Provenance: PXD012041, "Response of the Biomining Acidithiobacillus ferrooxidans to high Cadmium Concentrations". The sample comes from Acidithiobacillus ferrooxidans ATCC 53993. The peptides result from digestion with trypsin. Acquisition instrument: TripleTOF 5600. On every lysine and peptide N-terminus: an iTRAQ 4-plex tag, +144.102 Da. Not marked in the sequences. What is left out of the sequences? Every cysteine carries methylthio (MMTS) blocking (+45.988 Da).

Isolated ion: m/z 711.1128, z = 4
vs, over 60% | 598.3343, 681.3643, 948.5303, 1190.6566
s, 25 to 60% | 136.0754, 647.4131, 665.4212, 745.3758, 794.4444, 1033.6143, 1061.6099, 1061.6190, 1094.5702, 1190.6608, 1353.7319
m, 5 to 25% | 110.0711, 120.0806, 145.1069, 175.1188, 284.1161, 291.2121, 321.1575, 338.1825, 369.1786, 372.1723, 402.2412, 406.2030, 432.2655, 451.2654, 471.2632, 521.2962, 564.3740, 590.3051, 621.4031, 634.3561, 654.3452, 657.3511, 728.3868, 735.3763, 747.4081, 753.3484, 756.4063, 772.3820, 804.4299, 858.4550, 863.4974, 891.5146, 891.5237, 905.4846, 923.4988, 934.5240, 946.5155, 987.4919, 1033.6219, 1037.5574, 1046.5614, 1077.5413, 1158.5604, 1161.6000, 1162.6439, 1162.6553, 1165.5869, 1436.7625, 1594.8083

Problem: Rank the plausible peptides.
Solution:
- FKTPEGLEYTGTAGNELM[Oxidation]FIYR - almost certain

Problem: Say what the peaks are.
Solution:
* 175.1188 = y1+
* 338.1825 = y2+
* 451.2654 = y3+
* 598.3343 = y4+
* 745.3758 = y5+
* 858.4550 = y6+
* 987.4919 = y7+
* 1158.5604 = y9+
* 564.3740 = b2+
* 665.4212 = b3+
* 891.5146 = b5+
* 948.5303 = b6+
* 1061.6190 = b7+
* 1190.6608 = b8+
* 1353.7319 = b9+
* 756.4063 = b11++
* 321.1575 = y2-NH3+
* 923.4988 = y7-CH4SO+
* 647.4131 = b3-H2O+
* 1436.7625 = b10-H2O+
* 747.4081 = b11-H2O++
* 1033.6219 = a7+
* 120.0806 = imm F
* 136.0754 = imm Y

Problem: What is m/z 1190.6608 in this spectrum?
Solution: The peak at m/z 1190.6608 comes from b8+, that is, the first 8 residues (FKTPEGLE), charge 1+.